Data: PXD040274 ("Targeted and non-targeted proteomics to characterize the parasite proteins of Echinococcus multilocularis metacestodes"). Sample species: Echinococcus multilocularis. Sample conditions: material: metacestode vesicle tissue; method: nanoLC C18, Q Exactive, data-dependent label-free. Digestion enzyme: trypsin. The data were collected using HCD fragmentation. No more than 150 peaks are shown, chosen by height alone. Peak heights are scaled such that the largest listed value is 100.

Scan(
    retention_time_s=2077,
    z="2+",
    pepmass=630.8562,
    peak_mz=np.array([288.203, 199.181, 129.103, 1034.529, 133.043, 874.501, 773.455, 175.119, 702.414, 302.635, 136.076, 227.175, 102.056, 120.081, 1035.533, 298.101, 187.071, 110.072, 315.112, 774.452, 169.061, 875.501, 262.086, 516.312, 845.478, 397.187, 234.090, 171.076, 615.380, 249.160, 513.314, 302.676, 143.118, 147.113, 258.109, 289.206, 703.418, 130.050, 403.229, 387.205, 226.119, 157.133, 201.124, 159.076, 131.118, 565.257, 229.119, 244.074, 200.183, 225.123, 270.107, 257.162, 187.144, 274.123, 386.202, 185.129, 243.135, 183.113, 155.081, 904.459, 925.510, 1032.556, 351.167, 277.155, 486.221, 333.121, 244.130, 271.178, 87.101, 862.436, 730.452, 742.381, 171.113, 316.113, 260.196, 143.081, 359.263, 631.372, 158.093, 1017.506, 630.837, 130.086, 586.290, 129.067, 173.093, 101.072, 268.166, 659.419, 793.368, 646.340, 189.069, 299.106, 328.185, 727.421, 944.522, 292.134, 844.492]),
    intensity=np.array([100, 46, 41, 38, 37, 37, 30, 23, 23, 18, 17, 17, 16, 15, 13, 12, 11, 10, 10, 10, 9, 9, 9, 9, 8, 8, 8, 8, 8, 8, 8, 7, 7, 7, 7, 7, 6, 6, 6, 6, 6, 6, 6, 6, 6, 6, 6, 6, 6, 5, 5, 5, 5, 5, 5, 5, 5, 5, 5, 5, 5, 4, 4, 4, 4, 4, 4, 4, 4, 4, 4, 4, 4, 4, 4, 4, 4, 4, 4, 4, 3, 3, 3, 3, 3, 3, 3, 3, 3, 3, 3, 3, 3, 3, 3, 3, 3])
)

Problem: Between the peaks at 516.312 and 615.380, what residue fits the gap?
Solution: The spacing of 99.068 matches valine (V), whose residue mass is 99.068.

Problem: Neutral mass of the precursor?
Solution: A neutral mass of 1259.698 Da follows from (m/z − 1.00728) × 2.

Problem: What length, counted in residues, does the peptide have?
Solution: Its length is 11 residues.

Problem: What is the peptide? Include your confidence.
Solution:
#1 ILC[Carbamidomethyl]TASVLDIR: high, 99%

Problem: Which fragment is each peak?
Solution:
175.119  y1
288.203  y2
403.229  y3
516.312  y4
615.380  y5
702.414  y6
773.455  y7
874.501  y8
1034.529  y9
227.175  b2
387.205  b3
158.093  y1-17
271.178  y2-17
386.202  y3-17
1017.506  y9-17
199.181  a2
155.081  int TA-18
159.076  int AS
173.093  int TA
201.124  int LD-28
229.119  int LD
234.090  int C[Carbamidomethyl]T-28
244.074  int C[Carbamidomethyl]T-18
262.086  int C[Carbamidomethyl]T
274.123  int LC[Carbamidomethyl]
315.112  int C[Carbamidomethyl]TA-18
328.185  int VLD
333.121  int C[Carbamidomethyl]TA
133.043  imm. C(cam)
200.183  a2 isotope
289.206  y2 isotope
316.113  int C[Carbamidomethyl]TA-18 isotope
703.418  y6 isotope
774.452  y7 isotope
875.501  y8 isotope
1035.533  y9 isotope